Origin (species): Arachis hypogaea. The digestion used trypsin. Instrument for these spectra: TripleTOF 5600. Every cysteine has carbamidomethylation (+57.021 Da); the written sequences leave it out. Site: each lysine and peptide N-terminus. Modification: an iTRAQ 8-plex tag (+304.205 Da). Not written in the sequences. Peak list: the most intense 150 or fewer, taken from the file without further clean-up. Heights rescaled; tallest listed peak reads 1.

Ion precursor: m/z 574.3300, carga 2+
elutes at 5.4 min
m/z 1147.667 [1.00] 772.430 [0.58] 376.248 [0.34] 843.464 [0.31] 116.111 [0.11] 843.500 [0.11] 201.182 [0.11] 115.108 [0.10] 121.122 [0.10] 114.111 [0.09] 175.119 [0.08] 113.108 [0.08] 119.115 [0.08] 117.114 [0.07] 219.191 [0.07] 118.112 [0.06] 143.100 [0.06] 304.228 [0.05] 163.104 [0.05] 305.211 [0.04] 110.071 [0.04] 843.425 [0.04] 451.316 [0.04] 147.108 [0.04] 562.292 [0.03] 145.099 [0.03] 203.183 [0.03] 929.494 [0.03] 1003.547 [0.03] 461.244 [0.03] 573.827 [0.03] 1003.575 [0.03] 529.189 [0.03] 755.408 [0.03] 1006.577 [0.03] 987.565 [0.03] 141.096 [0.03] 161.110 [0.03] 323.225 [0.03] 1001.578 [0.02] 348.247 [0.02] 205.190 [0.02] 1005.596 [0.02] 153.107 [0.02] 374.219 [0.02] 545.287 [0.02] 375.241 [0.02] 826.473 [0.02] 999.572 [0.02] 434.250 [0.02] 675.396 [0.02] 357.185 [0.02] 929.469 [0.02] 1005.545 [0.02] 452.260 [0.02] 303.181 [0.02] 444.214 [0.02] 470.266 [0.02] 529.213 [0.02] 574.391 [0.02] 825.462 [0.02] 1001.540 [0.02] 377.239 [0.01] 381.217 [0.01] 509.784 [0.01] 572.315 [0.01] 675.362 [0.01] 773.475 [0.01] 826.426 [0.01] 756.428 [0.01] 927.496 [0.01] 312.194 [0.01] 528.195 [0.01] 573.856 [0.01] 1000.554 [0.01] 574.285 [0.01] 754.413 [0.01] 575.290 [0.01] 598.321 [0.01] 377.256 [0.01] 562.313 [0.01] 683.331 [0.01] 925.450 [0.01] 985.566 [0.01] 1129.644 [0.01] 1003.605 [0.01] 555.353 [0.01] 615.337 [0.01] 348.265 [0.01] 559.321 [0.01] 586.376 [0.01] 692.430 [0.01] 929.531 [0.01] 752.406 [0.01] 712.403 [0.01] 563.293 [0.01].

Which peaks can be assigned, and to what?
y1 +R	175.119
y2 +Q	303.181
y3 +A	374.219
y4 +S	461.244
y5 +T	562.292
y7 +PL	772.430
b1 +A	376.248
b3 +PL	586.376
y3-17	357.185
y4-17	444.214
y7-18	754.413
y7-17	755.408
a1	348.247
prec	1147.667
internal PLT	312.194
internal PLTSA	470.266
internal PLTSAQ	598.321
cleaved tag	305.211
reporter	113.108
reporter	114.111
reporter	115.108
reporter	116.111
reporter	117.114
reporter	118.112
reporter	119.115
reporter	121.122
b1+i	377.256
y5+i	563.293

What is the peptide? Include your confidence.
APLTSAQR - very high